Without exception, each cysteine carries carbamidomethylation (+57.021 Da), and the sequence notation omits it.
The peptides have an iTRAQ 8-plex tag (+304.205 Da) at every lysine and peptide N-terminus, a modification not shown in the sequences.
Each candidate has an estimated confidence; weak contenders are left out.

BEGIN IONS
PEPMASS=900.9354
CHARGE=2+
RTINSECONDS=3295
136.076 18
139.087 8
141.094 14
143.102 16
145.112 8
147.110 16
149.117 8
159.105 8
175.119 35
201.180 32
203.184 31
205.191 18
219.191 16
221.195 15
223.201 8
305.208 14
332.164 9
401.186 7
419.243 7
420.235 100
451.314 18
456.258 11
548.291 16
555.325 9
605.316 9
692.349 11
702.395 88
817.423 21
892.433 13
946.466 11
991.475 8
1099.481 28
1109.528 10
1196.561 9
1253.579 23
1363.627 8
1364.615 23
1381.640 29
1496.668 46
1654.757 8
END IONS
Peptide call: DQGSYEDFVE(-h2o)GLR
How sure: very likely, 85%
Also possible: nothing close
Matched intensity: 66% | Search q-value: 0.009 | Neutral mass: 1799.856 Da
Identified fragments:
136.08,immonium Y
175.12,y1
420.24,b1
456.26,y4
548.29,b2
555.33,y5
605.32,b3
692.35,b4
702.40,y6
817.42,y7
892.43,precursor-NH3^2+
946.47,y8
1099.48,b7
1109.53,y9
1196.56,y10
1253.58,y11
1363.63,y12-H2O
1364.62,y12-NH3
1381.64,y12
1496.67,b11-NH3

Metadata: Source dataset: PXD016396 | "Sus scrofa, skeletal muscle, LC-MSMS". The specimen is from Sus scrofa domesticus. The sample: run type: fraction series; strain: Duroc x Landrace x Large White crossbred; material: longissimus dorsi skeletal muscle; multiplexed diets: control (1.31% lysine), lysine deficiency (0.83% lysine), lysine rescue, pooled reference; fraction: 10. Digested with trypsin. Fragment spectra were generated by HCD and measured on Orbitrap Fusion.